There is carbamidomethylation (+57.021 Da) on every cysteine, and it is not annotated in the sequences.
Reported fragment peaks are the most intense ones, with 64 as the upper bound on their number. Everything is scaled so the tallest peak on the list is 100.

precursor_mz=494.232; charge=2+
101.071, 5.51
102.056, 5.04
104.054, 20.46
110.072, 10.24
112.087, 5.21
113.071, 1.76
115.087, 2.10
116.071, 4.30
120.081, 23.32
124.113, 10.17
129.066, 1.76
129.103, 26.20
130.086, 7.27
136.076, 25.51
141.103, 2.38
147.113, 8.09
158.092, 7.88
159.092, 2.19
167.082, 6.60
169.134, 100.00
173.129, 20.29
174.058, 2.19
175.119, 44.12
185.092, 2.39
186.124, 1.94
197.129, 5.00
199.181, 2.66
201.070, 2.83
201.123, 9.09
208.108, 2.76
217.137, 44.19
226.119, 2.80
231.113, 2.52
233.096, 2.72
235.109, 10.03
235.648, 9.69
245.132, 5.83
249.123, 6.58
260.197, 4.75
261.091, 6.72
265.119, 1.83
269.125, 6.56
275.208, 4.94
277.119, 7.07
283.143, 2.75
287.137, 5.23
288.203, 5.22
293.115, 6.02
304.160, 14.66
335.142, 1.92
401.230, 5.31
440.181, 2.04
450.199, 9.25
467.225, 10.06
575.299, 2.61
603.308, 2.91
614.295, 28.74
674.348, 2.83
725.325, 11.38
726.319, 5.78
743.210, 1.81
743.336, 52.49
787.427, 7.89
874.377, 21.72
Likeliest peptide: LMEFYER
Confidence: 99%
Mods: none
Chemical formula: C45H66N10O13S
Share of listed intensity explained: 54%
Bond coverage: 6 of 6
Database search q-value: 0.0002
Protein: NADH-ubiquinone oxidoreductase 49 kDa subunit, mitochondrial (nuo-49, P22142)
Position in protein: 225-231
Protein's organism: Neurospora crassa
Precursor neutral mass: 986.449 Da
Order not fixed by the main ion series: none
Ion assignments:
101.071, 5.51 = ?
102.056, 5.04 = E immonium
104.054, 20.46 = M immonium
110.072, 10.24 = ?
112.087, 5.21 = R-NH3 immonium
113.071, 1.76 = ?
115.087, 2.10 = ?
116.071, 4.30 = ?
120.081, 23.32 = F immonium
124.113, 10.17 = ?
129.066, 1.76 = ?
129.103, 26.20 = ?
130.086, 7.27 = ?
136.076, 25.51 = Y immonium
141.103, 2.38 = ?
147.113, 8.09 = ?
158.092, 7.88 = y1-NH3
159.092, 2.19 = ?
167.082, 6.60 = ?
169.134, 100.00 = ?
173.129, 20.29 = ?
174.058, 2.19 = ?
175.119, 44.12 = y1
185.092, 2.39 = ?
186.124, 1.94 = ?
197.129, 5.00 = ?
199.181, 2.66 = ?
201.070, 2.83 = ?
201.123, 9.09 = ?
208.108, 2.76 = ?
217.137, 44.19 = a2
226.119, 2.80 = ?
231.113, 2.52 = ?
233.096, 2.72 = int ME-CO
235.109, 10.03 = ?
235.648, 9.69 = ?
245.132, 5.83 = b2
249.123, 6.58 = int EF-CO
260.197, 4.75 = ?
261.091, 6.72 = int ME
265.119, 1.83 = int YE-CO
269.125, 6.56 = ?
275.208, 4.94 = ?
277.119, 7.07 = int EF
283.143, 2.75 = ?
287.137, 5.23 = y2-NH3
288.203, 5.22 = ?
293.115, 6.02 = int YE
304.160, 14.66 = y2
335.142, 1.92 = ?
401.230, 5.31 = ?
440.181, 2.04 = int EFY
450.199, 9.25 = y3-NH3
467.225, 10.06 = y3
575.299, 2.61 = ?
603.308, 2.91 = ?
614.295, 28.74 = y4
674.348, 2.83 = ?
725.325, 11.38 = y5-H2O
726.319, 5.78 = ?
743.210, 1.81 = ?
743.336, 52.49 = y5
787.427, 7.89 = ?
874.377, 21.72 = y6

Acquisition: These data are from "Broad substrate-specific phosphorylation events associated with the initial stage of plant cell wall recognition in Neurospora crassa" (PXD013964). Derived from Neurospora crassa. The sample: strain: FGSC 2489; genotype: wild type; medium: Vogel's salts, pre-grown on 2% sucrose; treatment: D-galacturonic acid + L-rhamnose; dose: 1 mM each; time: 2 minute. Digested with trypsin. Mass spectrometer used: Q Exactive.